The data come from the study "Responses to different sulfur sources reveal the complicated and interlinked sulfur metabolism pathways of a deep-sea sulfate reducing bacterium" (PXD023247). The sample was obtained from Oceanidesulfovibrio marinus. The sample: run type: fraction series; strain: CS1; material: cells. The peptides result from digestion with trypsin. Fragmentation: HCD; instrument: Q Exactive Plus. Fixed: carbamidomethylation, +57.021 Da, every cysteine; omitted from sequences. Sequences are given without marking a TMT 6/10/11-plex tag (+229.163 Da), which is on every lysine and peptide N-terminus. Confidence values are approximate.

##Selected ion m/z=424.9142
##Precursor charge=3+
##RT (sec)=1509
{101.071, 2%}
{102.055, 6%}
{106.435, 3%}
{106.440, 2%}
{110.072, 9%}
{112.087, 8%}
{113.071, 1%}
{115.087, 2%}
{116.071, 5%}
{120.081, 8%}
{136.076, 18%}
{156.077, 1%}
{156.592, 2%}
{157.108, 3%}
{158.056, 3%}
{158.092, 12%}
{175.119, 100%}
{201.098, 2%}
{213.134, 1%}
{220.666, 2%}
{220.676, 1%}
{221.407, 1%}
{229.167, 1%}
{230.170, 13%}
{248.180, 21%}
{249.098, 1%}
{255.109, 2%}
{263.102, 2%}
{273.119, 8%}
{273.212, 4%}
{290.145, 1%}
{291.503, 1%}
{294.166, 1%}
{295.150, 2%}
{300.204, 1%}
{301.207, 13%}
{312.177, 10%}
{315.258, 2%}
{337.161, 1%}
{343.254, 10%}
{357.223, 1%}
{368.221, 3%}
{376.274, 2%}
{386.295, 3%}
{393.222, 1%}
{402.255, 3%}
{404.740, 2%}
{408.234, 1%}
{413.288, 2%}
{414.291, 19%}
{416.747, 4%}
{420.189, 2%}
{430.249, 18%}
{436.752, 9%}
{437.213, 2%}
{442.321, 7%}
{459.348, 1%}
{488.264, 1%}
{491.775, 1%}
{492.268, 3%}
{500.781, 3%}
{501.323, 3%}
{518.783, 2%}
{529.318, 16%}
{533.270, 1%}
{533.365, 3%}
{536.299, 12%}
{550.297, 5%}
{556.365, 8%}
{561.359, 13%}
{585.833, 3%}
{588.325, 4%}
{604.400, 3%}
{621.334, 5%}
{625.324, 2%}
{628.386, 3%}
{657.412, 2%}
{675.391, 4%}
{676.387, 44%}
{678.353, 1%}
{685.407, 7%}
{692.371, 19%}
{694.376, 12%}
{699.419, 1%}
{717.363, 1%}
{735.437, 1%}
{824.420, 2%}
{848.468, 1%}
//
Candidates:
  LVNEYIHR (0.99)
Monoisotopic mass: 1271.7189 Da
Precursor error: +1.5 ppm
Cleavage: one end was not made by the enzyme
Order not shown by the fragments: none
Marked peaks:
102.055 E immonium
110.072 H immonium
112.087 R-NH3 immonium
136.076 Y immonium
156.592 y2(2+)
157.108 y1-H2O
158.092 y1-NH3
175.119 y1
213.134 y3(2+)
230.170 whole tag
294.166 y2-H2O
295.150 y2-NH3
312.177 y2
315.258 a1
343.254 b1
408.234 y3-NH3
442.321 b2
556.365 b3
588.325 y4
657.412 a4
685.407 b4
717.363 y5
848.468 b5